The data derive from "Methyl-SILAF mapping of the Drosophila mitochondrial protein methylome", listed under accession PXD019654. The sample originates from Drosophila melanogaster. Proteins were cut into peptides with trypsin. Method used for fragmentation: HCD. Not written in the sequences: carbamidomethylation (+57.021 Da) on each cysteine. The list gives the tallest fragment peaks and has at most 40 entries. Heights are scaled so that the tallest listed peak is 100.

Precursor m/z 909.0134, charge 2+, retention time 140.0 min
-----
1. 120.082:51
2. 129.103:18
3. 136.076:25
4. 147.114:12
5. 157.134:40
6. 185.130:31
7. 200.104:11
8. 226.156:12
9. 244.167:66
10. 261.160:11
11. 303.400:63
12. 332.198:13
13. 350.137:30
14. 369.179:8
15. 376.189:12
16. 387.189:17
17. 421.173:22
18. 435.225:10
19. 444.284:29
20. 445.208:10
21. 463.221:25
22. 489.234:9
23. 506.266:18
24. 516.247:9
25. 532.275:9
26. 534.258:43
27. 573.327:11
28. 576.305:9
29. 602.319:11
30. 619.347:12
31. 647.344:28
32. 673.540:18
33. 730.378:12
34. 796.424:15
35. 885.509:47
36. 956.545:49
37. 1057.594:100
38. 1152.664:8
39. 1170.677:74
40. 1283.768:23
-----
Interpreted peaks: y1 (147.114), y2 (244.167), y4 (444.284), y5 (573.327), y8 (885.509), y9 (956.545), y10 (1057.594), y11 (1170.677), y12 (1283.768), b2 (185.130), b4 (387.189), b5 (534.258), b6 (647.344), y1-H2O (129.103), y2-H2O (226.156), y11-H2O (1152.664), b4-H2O (369.179), b5-H2O (516.247), a2 (157.134), a5 (506.266), a6 (619.347), int(AQ) (200.104), int(FL) (261.160), int(SDF) (350.137), int(DFL) (376.189), int(ISDF) (463.221), immonium F (120.082)
Sequence: AISDFLLTAAQLESLPK
Match probability: 0.99
Elemental formula: C83H137N19O26
Intensity explained: 78%
Bonds covered: 11 of 16
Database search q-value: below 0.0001
Protein: Proton-coupled zinc antiporter SLC30A9, mitochondrial (ZnT49B, A1Z935)
Residues whose order the peaks leave open: A1-I2, S3-D4, A10-L12, S14-L15